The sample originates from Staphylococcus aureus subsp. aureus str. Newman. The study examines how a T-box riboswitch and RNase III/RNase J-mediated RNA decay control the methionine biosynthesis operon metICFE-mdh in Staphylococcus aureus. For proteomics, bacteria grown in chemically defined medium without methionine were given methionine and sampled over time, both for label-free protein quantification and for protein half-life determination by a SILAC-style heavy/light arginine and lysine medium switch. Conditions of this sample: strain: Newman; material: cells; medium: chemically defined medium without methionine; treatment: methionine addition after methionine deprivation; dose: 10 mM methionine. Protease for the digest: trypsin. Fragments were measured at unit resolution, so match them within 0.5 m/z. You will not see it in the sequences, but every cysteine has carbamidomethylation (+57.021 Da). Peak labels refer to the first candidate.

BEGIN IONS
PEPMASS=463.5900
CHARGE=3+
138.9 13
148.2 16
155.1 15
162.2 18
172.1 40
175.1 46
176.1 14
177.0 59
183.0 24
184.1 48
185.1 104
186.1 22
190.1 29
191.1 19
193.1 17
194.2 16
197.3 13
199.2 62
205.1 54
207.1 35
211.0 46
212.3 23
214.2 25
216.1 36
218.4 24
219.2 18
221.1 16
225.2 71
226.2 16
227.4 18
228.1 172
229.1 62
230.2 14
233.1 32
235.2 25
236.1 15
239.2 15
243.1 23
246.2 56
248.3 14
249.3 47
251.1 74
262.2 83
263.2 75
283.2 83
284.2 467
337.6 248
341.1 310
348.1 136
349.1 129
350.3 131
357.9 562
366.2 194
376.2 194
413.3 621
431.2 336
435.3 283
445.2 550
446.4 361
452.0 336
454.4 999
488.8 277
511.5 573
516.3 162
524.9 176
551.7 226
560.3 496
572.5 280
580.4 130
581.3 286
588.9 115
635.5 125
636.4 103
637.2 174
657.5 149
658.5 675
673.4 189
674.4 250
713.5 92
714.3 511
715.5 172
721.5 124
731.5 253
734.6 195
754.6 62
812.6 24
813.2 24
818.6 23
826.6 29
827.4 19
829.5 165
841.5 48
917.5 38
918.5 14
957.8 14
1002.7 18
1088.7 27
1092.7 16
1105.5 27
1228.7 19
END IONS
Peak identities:
185.1 y1+
284.2 y2+
413.3 y3+
560.3 y4+
674.4 y5+
731.5 y6+
366.2 y6++
524.9 y9++
581.3 y10++
228.1 b2+
341.1 b3+
454.4 b4+
511.5 b5+
658.5 b6+
829.5 b8+
488.8 b9++
1105.5 b10+
657.5 y5-NH3+
917.5 y8-H2O+
572.5 y10-H2O++
918.5 y8-H2O+ isotope
Peptide call: VQLIGFGNFEVR[Label:13C(6)15N(4)] [99%]
Explained intensity: 47%
Cleavages seen: 10 of 11
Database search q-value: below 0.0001
Residues the ladder does not order: V1-Q2